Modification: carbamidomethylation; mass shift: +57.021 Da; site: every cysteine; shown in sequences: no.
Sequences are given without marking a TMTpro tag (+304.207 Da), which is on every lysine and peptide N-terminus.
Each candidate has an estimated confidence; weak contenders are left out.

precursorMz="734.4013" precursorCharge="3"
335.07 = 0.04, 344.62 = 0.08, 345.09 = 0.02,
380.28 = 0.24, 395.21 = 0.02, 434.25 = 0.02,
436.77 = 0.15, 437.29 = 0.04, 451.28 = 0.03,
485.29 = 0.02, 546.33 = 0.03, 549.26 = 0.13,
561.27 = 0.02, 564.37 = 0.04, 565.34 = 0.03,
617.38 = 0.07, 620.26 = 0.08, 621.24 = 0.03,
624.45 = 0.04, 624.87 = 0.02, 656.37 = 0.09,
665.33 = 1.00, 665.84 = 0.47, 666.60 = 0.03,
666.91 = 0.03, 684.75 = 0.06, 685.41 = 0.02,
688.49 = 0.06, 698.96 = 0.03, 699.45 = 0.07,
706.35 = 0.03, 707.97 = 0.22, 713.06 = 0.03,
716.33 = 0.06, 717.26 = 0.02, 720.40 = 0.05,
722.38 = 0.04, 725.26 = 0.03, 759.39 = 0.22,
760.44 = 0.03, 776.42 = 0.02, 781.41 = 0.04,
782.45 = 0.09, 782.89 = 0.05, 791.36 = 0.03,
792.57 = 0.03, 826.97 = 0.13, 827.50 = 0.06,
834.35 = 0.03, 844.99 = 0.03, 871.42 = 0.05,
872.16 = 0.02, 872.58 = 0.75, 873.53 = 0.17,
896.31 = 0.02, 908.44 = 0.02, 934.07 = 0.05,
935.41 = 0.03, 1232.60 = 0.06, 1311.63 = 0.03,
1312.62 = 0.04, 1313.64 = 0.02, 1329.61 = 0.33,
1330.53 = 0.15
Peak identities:
335.07  y2+
380.28  b6++
434.25  y3+
436.77  b7++
546.33  b3+
549.26  y4+
617.38  b4+
620.26  y5+
621.24  y5+ iso1
624.87  b11-H2O++
656.37  y12-H2O++
665.33  y12++
688.49  b5+
716.33  y6-NH3+
717.26  y6-NH3+ iso1
759.39  b6+
760.44  b6+ iso1
782.45  b14-H2O++
826.97  b15++
834.35  y7+
872.58  b7+
873.53  b7+ iso1
934.07  b17++
935.41  y8+
1232.60  y11+
1311.63  y12-H2O+
1312.62  y12-NH3+
1313.64  y12-NH3+ iso1
1329.61  y12+
1330.53  y12+ iso1
Assignment: AGLAAALPPAETTLADVCR (very high, 99%)
Formula: C89[13C]7H162N24[15N]2O30S
Precursor mass error: -1.2 ppm
Explained intensity: 69%
Bonds covered: 12 of 18
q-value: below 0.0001
Protein's organism: Streptomyces formicae
Order not shown by the fragments: A1-L3, P9-E11, T13-L14, C18-R19

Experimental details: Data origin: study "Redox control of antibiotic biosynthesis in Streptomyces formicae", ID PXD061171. This one is from Streptomyces formicae. Proteolysis: trypsin. Peptides were fragmented with CID and the spectra were recorded on Orbitrap Eclipse. The fragment scans are low resolution (about ±0.5 m/z).